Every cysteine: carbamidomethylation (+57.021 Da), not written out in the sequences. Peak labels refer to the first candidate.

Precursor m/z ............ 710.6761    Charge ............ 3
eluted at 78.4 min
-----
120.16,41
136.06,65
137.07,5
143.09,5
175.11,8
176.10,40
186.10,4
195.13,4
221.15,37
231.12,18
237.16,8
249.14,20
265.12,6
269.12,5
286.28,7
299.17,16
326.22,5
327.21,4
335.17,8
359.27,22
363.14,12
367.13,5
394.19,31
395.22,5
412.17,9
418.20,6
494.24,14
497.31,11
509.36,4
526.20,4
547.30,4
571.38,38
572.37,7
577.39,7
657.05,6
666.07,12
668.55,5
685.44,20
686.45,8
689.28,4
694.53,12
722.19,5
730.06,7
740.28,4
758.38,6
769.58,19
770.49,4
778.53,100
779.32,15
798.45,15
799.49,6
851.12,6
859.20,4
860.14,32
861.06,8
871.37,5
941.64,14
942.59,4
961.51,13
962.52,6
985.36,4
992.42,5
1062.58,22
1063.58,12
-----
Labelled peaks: 120.16 imm(F), 136.06 imm(Y), 175.11 y1, 221.15 a2, 231.12 b2-H2O, 249.14 b2, 286.28 y5²⁺, 359.27 y3, 394.19 b3-H2O, 395.22 b3-H2O+i, 412.17 b3, 547.30 a4, 571.38 y5, 572.37 y5+i, 666.07 y11²⁺, 685.44 y6, 686.45 y6+i, 694.53 y12²⁺, 730.06 y13²⁺, 769.58 y14-H2O²⁺, 778.53 y14²⁺, 798.45 y7, 799.49 y7+i, 860.14 y15²⁺, 941.64 y16²⁺, 961.51 y8, 962.52 y8+i, 1062.58 y9, 1063.58 y9+i
Best hit: FTYYPAGHMTYLNPDALR
Estimated confidence: confident, 99%
Next best: none found
Modified residues: none
Molecular formula: C99H140N24O27S
Calculated monoisotopic mass: 2129.0040 Da
Error: +1.1 ppm
Intensity explained: 70%
Bonds covered: 13 of 17
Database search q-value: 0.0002
Order not fixed by the main ion series: F1-T2, H8-M9, P14-D15, A16-L17

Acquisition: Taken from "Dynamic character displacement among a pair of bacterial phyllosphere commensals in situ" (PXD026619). The study's record names Rhizobium sp. Leaf68 and Sphingomonas sp. Leaf257. Digest: trypsin. Acquisition: HCD on Orbitrap Fusion. Fragment tolerance: 0.5 m/z.